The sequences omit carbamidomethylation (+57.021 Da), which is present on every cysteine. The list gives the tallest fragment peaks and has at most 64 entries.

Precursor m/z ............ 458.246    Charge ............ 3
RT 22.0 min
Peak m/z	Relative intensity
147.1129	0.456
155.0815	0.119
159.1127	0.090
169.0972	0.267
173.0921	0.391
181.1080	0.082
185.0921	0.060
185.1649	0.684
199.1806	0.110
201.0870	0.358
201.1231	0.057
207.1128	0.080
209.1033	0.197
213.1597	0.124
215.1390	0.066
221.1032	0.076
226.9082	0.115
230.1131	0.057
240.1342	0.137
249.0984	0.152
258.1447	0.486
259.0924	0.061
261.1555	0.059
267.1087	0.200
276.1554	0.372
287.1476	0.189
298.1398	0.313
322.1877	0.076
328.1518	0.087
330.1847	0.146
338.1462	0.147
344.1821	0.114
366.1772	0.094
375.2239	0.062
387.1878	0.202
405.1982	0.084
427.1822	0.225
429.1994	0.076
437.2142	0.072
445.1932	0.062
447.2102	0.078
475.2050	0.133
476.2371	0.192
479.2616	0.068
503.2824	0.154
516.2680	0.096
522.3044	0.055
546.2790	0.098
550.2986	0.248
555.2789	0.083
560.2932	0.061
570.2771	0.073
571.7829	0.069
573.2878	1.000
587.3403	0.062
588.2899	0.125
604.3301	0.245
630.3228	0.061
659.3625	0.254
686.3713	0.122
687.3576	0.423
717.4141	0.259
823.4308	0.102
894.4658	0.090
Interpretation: LVQ(+0.98)HAHIPAEEK
P(correct): 99%
Mods: deamidation on Q3
Source protein: Sec1-like protein (O62547)
Precursor neutral mass: 1371.716 Da
Residues whose order the peaks leave open: none
Identified fragments: y1 (147.11); internal PA (169.10); internal AE-CO (173.09); internal HA-CO (181.11); a2 (185.16); internal AE (201.09); internal HA (209.10); b2 (213.16); b4²⁺ (240.13); y2-H2O (258.14); internal EE (259.09); internal Q(+0.98)H (267.11); y2 (276.16); y5²⁺ (287.15); internal PAE (298.14); internal AHI (322.19); internal Q(+0.98)HA (338.15); b6²⁺ (344.18); internal VQ(+0.98)H (366.18); y3-H2O (387.19); y3 (405.20); internal PAEE (427.18); internal VQ(+0.98)HA (437.21); internal Q(+0.98)HAH (475.21); y4 (476.24); b4 (479.26); y9²⁺ (516.27); a5 (522.30); b5 (550.30); y5-H2O (555.28); y10-H2O²⁺ (571.78); y5 (573.29); y11²⁺ (630.32); a6 (659.36); y6 (686.37); b6 (687.36); y7 (823.43); y8 (894.47)

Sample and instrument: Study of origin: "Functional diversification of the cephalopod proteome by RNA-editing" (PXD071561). organism=Doryteuthis pealeii. Peptides were produced with trypsin as the protease. Peptides were fragmented with HCD and the spectra were recorded on Orbitrap Exploris 480.